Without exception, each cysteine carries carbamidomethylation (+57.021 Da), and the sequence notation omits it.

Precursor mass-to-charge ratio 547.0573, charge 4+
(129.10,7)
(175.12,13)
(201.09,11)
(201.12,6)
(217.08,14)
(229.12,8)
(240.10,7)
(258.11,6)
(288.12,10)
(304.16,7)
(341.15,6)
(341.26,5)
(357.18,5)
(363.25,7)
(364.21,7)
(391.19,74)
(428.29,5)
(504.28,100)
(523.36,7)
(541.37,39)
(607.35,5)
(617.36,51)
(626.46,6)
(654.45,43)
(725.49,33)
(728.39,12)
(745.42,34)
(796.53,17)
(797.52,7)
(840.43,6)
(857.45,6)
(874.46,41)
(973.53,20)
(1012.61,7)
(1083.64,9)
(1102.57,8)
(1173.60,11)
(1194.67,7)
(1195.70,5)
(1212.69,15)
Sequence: KIVSLLAASEAEVEQLLSER [99%]
Mods: none; Calculated mass: 2184.2002 Da; Precursor mass error: -0.0 ppm; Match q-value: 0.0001; Source protein: Legumain (LGMN, Q99538); Species: Homo sapiens
Identified fragments: 175.12 [y(1)], 201.09 [internal-EA], 201.12 [internal-SL], 217.08 [internal-SE], 229.12 [internal-EV], 240.10 [internal-EQ-H2O], 258.11 [internal-EQ], 288.12 [internal-ASE], 304.16 [y(2)], 341.26 [b(3)], 357.18 [internal-VEQ], 363.25 [b(7)^2], 364.21 [y(6)-H2O^2], 391.19 [y(3)], 428.29 [b(4)], 504.28 [y(4)], 523.36 [b(5)-H2O], 541.37 [b(5)], 617.36 [y(5)], 626.46 [a(6)], 654.45 [b(6)], 725.49 [b(7)], 728.39 [y(6)-NH3], 745.42 [y(6)], 796.53 [b(8)], 874.46 [y(7)], 973.53 [y(8)], 1012.61 [b(10)], 1083.64 [b(11)], 1102.57 [y(9)], 1173.60 [y(10)], 1194.67 [b(12)-H2O], 1212.69 [b(12)]

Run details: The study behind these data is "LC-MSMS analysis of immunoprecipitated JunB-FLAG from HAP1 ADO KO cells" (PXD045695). The biological source of the sample is Homo sapiens. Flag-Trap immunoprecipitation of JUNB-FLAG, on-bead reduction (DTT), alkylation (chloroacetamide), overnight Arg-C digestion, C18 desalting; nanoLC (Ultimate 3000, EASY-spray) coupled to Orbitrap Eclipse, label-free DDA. Sample details: strain: HAP1; material: cells; genotype: ADO knockout, transfected with JUNB-FLAG plasmid; health: chronic myelogenous leukemia derived cell line; treatment: non-targeting control siRNA; dose: 25 nM siRNA; medium: IMDM; extract: JUNB-FLAG immunoprecipitation (Flag-Trap), Arg-C digest. How were the spectra acquired? On Orbitrap Eclipse, using HCD.